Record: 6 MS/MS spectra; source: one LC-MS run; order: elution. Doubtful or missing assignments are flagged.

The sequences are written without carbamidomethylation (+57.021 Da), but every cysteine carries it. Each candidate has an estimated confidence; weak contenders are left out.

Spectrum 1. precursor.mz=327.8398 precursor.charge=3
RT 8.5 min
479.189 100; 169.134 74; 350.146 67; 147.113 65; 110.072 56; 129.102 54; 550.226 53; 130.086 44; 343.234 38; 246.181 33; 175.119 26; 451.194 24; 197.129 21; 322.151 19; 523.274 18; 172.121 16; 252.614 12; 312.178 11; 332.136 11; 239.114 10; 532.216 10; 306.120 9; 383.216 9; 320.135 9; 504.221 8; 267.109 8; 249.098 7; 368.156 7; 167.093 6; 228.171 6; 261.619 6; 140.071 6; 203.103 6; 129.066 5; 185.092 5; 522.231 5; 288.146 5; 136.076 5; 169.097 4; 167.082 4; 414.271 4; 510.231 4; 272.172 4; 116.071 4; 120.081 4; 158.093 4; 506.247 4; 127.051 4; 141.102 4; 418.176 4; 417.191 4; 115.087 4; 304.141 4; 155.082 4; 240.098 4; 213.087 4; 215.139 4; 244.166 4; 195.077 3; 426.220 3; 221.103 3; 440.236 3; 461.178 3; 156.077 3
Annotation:
110.07: immonium H
129.10: y1-18
130.09: y1-17
141.10: internal-AP-28
147.11: y1
169.10: internal-AP
169.13: internal-PV-28
172.12: y3(2+)
197.13: internal-PV
203.10: a2
213.09: b2-18
221.10: internal-TH-18
228.17: y2-18
239.11: internal-TH
240.10: b4-18(2+)
246.18: y2
249.10: internal-HE-18
267.11: internal-HE
343.23: y3
350.15: b3-18
368.16: b3
414.27: y4
479.19: b4-18
550.23: b5-18
Leading candidate: ETHEAAPVK (prob. 0.99)
Modified residues: none
Elemental formula: C42H68N12O15
Theoretical neutral mass: 980.4927 Da
Taxon: Mus musculus

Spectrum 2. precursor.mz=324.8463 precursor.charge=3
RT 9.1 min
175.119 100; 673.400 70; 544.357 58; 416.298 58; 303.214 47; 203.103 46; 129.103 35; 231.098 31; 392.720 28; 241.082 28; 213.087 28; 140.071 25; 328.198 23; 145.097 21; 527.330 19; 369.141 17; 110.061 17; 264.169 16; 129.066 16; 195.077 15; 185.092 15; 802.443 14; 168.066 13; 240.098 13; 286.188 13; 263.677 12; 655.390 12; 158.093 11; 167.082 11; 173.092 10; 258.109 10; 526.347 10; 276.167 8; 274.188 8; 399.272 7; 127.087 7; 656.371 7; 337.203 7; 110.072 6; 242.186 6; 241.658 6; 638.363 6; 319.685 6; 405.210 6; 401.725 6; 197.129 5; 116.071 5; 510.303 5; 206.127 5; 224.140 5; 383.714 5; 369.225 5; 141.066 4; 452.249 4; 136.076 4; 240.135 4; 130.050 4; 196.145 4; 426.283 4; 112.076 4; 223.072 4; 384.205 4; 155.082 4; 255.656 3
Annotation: none
Leading candidate: unknown

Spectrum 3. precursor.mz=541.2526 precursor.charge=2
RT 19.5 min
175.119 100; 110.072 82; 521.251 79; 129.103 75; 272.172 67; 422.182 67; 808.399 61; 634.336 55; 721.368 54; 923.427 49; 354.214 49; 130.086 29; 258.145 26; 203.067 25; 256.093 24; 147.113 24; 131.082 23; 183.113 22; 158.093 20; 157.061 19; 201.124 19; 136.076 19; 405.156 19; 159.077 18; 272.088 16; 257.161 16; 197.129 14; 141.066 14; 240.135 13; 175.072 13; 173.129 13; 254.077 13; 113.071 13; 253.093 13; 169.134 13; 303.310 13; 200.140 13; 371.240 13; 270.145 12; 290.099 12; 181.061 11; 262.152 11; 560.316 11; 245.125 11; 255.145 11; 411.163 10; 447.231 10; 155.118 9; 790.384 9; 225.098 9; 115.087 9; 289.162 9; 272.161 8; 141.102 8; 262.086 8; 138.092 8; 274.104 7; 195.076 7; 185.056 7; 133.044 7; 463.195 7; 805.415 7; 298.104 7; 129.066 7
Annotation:
131.08: a2
133.04: immonium C(cam)
141.07: b2-18
157.06: internal-SS-18
158.09: y1-17
159.08: b2
173.13: internal-SL-28
175.07: internal-SS
175.12: y1
183.11: internal-SL-18
185.06: internal-SD-18
201.12: internal-SL
203.07: internal-SD
245.13: y2-17
256.09: b3-18
262.15: y2
272.09: internal-SDS-18
274.10: b3
290.10: internal-SDS
405.16: y3-17
422.18: y3
521.25: y4
634.34: y5
721.37: y6
790.38: y7-18
808.40: y7
923.43: y8
Leading candidate: ASDSSLVCSR (prob. 0.99)
Modified residues: only the fixed ones
Elemental formula: C41H72N14O18S
Theoretical neutral mass: 1080.4870 Da
Taxon: Mus musculus

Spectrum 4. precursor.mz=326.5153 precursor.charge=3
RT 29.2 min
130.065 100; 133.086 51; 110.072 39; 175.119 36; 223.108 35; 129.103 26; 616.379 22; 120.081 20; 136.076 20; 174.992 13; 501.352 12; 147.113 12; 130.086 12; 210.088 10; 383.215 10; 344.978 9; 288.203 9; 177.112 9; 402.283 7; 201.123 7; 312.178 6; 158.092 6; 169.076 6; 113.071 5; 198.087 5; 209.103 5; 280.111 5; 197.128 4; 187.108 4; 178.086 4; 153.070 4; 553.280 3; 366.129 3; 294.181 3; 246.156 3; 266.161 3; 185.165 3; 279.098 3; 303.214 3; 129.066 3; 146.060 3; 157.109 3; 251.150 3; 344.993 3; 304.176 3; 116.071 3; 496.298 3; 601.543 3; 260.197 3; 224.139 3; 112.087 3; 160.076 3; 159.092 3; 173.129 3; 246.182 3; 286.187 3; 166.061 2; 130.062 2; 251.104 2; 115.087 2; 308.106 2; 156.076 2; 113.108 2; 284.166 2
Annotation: none
Leading candidate: no confident match

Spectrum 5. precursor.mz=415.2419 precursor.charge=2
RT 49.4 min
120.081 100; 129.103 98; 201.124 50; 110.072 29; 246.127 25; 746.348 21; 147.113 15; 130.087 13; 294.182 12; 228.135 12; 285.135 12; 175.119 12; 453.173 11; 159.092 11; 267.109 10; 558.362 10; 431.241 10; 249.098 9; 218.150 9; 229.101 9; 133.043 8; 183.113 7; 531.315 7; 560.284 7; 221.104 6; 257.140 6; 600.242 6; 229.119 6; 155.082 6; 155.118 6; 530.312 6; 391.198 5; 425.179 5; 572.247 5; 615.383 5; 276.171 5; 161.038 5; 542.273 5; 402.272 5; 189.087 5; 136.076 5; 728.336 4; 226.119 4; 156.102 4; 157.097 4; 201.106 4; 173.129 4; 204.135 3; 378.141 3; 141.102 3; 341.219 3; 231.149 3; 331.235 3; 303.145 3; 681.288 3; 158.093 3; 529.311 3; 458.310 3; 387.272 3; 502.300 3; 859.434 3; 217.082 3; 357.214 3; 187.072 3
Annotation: none
Leading candidate: no reliable match

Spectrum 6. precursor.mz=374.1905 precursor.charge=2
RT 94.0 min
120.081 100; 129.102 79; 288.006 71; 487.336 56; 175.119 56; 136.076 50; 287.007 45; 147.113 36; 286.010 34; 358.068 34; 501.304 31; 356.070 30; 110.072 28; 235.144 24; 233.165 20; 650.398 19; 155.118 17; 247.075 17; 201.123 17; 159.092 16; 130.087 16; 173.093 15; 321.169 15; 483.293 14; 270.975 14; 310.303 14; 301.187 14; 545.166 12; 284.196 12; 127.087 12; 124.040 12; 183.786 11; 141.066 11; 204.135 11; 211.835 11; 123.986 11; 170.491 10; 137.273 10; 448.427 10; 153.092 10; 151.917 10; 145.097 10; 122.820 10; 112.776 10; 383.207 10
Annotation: none
Leading candidate: no peptide assigned

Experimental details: The sample derives from Mus musculus. Experimental condition: strain: C57BL/6J; material: isolated lung alveolar type 2 cells; genotype: Sftpc I73T knock-in with Emc3 deletion in AT2 cells (I73T/CreERT;Emc3 flox/flox). The protein sample was treated with trypsin for digestion. MS2 spectra: HCD, acquired on Q Exactive HF.